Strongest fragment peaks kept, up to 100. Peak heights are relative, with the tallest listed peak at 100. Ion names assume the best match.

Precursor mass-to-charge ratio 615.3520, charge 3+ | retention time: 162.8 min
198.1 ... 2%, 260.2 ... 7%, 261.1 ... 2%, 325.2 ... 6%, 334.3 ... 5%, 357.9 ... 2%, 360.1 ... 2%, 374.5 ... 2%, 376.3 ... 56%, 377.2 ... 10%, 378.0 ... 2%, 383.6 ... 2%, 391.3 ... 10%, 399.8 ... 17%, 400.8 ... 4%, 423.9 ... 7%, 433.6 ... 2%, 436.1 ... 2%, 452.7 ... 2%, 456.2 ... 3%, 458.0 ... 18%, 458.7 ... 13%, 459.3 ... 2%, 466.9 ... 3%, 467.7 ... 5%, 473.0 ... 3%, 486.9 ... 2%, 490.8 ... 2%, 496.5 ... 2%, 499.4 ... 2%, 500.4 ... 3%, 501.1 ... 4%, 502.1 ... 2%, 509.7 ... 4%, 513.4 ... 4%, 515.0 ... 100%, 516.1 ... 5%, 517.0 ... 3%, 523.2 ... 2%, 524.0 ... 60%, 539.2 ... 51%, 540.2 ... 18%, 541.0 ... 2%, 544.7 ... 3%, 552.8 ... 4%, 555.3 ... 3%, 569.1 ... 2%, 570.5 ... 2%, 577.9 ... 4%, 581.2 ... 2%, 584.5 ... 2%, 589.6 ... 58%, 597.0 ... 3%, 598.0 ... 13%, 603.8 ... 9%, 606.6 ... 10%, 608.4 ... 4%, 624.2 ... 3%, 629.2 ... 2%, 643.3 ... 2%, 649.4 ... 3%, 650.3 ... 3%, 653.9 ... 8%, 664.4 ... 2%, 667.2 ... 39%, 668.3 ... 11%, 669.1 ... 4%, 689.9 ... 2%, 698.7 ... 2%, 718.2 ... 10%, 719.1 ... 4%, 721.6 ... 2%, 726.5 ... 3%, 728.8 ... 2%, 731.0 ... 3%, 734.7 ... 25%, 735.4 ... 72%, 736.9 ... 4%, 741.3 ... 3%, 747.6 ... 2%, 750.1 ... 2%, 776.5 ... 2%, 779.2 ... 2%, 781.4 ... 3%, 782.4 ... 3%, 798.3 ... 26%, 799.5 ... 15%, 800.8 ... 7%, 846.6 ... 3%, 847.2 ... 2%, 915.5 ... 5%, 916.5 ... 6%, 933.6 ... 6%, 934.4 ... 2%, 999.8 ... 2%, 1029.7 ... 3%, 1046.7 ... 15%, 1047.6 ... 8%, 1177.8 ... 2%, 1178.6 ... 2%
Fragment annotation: 376.3 (y(1)+ +K(+229.16)), 539.2 (y(2)+ +Y), 667.2 (y(3)+ +Q), 798.3 (y(4)+ +M), 399.8 (y(4)++), 456.2 (y(5)++ +I), 718.2 (b(4)+), 1046.7 (b(7)+ +QSI), 524.0 (b(7)++), 589.6 (b(8)++ +M), 734.7 (b(10)++ +QY), 515.0 (b(7)-H2O++), 458.0 (b(2)+ or b(6)-H2O++), 377.2 (y(1)+ 13C), 540.2 (y(2)+ 13C), 668.3 (y(3)+ 13C), 719.1 (b(4)+ 13C), 799.5 (y(4)+ 13C), 1047.6 (b(7)+ 13C)
Peptide: (+229.16)-LDFIQSIMQYK(+229.16)
Estimated confidence: 99%
Chemical formula: C80[13C]8H140N16[15N]2O22S; Error: +1.2 ppm; Matched intensity: 60%; Cleavages seen: 6 of 10; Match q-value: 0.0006; Measured neutral mass: 1843.034 Da; Order taken from the database: L1-I4, Q5-S6

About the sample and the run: Taxonomy: Paratrimastix pyriformis. Sample conditions: material: cells; tmt channels: differential centrifugation subcellular fractions (LOPIT). The proteins underwent trypsin digestion. Instrument: Orbitrap Fusion (fragmentation by CID). Fragment tolerance: 0.5 m/z.